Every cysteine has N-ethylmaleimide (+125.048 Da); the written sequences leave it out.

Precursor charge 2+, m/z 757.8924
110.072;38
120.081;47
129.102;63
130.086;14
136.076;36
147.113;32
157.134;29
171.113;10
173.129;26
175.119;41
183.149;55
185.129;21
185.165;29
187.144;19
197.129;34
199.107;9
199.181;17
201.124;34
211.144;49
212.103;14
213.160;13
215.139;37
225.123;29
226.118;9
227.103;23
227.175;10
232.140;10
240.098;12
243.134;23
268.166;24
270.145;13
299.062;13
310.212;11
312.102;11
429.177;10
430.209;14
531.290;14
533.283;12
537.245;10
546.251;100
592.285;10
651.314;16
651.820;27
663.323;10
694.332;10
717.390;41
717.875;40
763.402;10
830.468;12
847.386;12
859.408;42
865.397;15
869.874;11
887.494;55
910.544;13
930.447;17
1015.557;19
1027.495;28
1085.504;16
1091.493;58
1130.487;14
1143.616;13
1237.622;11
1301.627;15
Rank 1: [+42.0106]-SLEQQGISVDLAGR
Confidence: high
Mods: acetylation on the N-terminus
Formula: C63H107N19O24
Monoisotopic mass: 1513.7736 Da
Mass error: -2.2 ppm
Explained intensity: 19%
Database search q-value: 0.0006
Taxon: Drosophila melanogaster
Neutral mass: 1513.770 Da
Interpreted peaks: 175.12 (y1), 215.14 (a2), 225.12 (b2-H2O), 232.14 (y2), 243.13 (b2), 531.29 (y5), 717.39 (y7), 830.47 (y8), 887.49 (y9), 1015.56 (y10), 1143.62 (y11)

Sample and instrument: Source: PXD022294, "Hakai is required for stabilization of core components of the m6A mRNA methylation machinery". This sample is of Drosophila melanogaster origin. Conditions of this sample: strain: S2R+; material: cells; genotype: control knockdown (lacZ dsRNA). Enzyme used for proteolysis: trypsin. Recorded with HCD fragmentation (instrument: Q Exactive Plus).